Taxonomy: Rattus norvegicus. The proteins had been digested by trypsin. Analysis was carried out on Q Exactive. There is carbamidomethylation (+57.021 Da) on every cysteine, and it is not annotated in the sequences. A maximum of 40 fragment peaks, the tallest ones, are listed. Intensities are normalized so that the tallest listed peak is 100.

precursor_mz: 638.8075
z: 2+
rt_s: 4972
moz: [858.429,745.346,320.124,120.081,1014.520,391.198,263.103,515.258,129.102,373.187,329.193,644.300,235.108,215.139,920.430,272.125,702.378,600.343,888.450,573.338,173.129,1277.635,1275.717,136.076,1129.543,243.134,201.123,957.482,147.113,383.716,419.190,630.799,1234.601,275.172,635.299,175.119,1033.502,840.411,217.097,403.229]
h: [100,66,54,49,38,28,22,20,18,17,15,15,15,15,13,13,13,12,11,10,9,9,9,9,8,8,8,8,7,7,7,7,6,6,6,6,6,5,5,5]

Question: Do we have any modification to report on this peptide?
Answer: No.

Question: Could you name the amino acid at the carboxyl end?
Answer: R, arginine.

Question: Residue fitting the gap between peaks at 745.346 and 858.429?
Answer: Here the gap is 113.083, a match for leucine or isoleucine (L/I) with its residue mass of 113.084.

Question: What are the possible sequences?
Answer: FDGVLTEGEGPR
How sure: 90%
Lower-ranked matches: none close

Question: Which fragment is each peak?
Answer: 175.119 y1 | 329.193 y3 | 515.258 y5 | 644.300 y6 | 745.346 y7 | 858.429 y8 | 1014.520 y10 | 1129.543 y11 | 263.103 b2 | 320.124 b3 | 419.190 b4 | 840.411 y8-H2O | 235.108 a2 | 391.198 a4 | 215.139 int(LT) | 272.125 int(DGV) | 120.081 immonium F

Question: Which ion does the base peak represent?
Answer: The signal at m/z 858.429 corresponds to y8, namely the last 8 residues (LTEGEGPR), charge 1+.